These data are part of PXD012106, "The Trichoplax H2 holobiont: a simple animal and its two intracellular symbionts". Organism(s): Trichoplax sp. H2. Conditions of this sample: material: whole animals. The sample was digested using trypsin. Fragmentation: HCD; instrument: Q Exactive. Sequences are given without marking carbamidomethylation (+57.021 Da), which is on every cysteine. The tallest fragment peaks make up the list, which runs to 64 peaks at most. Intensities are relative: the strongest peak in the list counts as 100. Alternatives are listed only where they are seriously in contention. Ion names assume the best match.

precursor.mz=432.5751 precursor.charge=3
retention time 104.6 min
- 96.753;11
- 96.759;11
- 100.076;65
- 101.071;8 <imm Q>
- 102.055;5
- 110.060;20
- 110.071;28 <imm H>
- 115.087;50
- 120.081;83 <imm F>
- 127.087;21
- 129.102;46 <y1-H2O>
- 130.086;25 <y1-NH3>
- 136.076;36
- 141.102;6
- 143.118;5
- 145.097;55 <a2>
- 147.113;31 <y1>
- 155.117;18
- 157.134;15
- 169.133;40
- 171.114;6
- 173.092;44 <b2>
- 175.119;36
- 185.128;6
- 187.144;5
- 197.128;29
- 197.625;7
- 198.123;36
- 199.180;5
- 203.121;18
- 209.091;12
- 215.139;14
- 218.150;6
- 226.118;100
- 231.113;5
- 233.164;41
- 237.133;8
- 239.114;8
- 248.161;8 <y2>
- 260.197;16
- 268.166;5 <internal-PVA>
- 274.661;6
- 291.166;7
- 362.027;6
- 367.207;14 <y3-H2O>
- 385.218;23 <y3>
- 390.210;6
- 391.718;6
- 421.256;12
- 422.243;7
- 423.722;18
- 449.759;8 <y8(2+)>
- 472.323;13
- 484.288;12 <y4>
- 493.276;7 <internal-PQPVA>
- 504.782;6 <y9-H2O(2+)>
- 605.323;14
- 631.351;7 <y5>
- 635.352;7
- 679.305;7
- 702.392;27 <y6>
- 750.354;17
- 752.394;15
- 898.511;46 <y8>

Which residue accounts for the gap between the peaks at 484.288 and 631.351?
With a residue mass of 147.068, phenylalanine (F) matches the gap of 147.063.

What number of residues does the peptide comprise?
Number of residues: 12.

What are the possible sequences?
1. ATPQPVAFVHTK, near certain, 99%

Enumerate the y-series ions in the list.
y1, y2, y3, y4, y5, y6 and y8.

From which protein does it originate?
Beta-hexosaminidase (TRIADDRAFT_36582, B3S8Y0, Trichoplax adhaerens), residues 96 to 107.

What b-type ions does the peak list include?
b2.